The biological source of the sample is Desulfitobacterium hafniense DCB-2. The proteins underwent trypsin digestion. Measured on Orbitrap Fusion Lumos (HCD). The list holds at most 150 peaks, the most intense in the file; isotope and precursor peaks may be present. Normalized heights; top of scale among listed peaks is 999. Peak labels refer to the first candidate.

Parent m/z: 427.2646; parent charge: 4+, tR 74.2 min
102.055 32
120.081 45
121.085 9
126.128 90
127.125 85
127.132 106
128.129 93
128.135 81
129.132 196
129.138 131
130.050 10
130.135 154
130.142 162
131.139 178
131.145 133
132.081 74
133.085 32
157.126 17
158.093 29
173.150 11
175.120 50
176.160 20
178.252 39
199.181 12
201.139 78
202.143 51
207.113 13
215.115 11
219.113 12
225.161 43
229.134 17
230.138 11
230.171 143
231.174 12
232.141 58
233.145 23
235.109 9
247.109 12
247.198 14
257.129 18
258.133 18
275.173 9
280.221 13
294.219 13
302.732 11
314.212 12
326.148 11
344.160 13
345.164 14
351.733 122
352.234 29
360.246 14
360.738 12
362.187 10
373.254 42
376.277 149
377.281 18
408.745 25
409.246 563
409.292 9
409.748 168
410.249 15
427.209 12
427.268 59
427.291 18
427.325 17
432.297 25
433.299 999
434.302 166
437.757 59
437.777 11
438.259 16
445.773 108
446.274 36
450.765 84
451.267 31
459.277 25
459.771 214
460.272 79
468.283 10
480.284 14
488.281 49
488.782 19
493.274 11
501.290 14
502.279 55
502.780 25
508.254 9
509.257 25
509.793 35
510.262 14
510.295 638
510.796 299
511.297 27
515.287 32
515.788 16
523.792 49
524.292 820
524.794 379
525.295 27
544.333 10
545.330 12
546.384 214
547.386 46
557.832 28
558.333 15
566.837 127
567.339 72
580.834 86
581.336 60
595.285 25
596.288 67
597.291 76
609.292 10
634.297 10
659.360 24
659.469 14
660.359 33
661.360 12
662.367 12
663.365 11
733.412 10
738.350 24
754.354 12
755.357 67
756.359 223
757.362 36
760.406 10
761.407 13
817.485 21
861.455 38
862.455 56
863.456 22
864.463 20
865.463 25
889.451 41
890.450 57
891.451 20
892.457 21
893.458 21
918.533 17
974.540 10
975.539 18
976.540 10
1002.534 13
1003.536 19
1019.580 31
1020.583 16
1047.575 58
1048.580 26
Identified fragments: 102.055 -> imm(E), 126.128 -> tag reporter, 127.125 -> tag reporter, 127.132 -> tag reporter, 128.129 -> tag reporter, 128.135 -> tag reporter, 129.132 -> tag reporter, 129.138 -> tag reporter, 130.135 -> tag reporter, 130.142 -> tag reporter, 131.139 -> tag reporter, 131.145 -> tag reporter, 230.171 -> tag ion, 231.174 -> tag ion+i, 294.219 -> b1^2, 351.733 -> b2^2, 352.234 -> b2^2+i, 376.277 -> y1, 377.281 -> y1+i, 409.246 -> b3^2, 409.748 -> b3^2+i, 410.249 -> b3^2+2i, 427.268 -> p^4, 433.299 -> y2, 434.302 -> y2+i, 450.765 -> b4-18^2, 451.267 -> b4-18^2+i, 459.771 -> b4^2, 460.272 -> b4^2+i, 515.287 -> b5-18^2, 515.788 -> b5-18^2+i, 524.292 -> b5^2, 524.794 -> b5^2+i, 525.295 -> b5^2+2i, 546.384 -> y3, 547.386 -> y3+i, 580.834 -> b6^2, 581.336 -> b6^2+i, 659.469 -> y4, 817.485 -> b3, 918.533 -> b4, 1019.580 -> a5, 1020.583 -> a5+i, 1047.575 -> b5, 1048.580 -> b5+i
Proposed peptide: [+229.1629]-K[+229.1629]DDTELLGK[+229.1629]
Probability: 99%
Modifications: a TMT 6/10/11-plex tag on the N-terminus, a TMT 6/10/11-plex tag on K1 and a TMT 6/10/11-plex tag on K9 | Calculated mass: 1705.0230 Da | Error: +3.7 ppm | Cleavages seen: 8 of 8 | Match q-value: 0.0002 | Protein match: Extracellular solute-binding protein family 3 (Dhaf_4550, B8FWQ3) | Neutral mass: 1705.029 Da